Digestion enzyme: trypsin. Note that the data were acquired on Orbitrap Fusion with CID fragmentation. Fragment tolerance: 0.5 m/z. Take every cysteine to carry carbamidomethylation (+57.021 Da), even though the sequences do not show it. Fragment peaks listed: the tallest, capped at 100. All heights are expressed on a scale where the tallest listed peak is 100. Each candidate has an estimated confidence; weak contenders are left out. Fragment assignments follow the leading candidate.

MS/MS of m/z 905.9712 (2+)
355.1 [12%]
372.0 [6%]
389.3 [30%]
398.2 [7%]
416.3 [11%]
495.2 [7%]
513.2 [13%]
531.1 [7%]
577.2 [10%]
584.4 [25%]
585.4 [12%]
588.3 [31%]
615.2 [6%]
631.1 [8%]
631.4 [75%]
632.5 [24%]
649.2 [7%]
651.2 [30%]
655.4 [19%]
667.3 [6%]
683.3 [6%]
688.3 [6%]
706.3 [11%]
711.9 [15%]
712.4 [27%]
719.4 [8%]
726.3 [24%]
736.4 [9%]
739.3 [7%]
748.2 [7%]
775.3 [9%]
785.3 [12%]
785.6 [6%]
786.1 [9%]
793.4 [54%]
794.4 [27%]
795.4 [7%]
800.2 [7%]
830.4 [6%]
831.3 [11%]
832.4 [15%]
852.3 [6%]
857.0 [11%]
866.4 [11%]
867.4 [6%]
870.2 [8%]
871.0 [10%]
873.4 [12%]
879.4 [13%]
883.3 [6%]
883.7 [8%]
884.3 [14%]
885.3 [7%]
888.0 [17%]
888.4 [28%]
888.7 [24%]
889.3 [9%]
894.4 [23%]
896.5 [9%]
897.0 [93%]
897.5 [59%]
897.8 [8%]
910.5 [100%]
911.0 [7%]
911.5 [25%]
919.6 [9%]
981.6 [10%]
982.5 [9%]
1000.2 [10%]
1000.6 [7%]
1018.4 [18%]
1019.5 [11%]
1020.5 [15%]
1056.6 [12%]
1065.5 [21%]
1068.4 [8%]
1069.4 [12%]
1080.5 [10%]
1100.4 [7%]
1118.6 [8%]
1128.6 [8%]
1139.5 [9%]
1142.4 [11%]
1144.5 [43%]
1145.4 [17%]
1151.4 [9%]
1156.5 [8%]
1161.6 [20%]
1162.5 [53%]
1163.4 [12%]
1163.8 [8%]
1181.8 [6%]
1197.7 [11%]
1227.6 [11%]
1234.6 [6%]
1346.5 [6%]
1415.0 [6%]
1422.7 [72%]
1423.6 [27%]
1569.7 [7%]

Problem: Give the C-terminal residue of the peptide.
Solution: That is arginine (R).

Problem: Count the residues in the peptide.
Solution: 18 residues.

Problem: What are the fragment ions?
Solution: y4 at 416.3, y6 +PA at 584.4, y7 +A at 655.4, y10 +PSA at 910.5, y11 +A at 981.6, y13 +ES at 1197.7, y15 +PQ at 1422.7, y15^2 at 711.9, y16 +F at 1569.7, y16^2 at 785.6, b3 +QLF at 389.3, b7 at 830.4, b11 at 1156.5, b12 +A at 1227.6, b6-NH3 at 726.3, b8-H2O at 883.3, b11-NH3 at 1139.5, a8 at 873.4, a11 at 1128.6, prec-H2O^2 at 897.0, y6 M+1 at 585.4, y15 M+1 at 1423.6

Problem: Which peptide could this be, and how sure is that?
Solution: QLFPQESAPSAAPAAGLR
Confidence: 99%

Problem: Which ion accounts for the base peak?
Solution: The annotation at m/z 910.5 is y10, which stands for the last 10 residues (PSAAPAAGLR), charge 1+.

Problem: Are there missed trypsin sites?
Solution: The peptide contains none.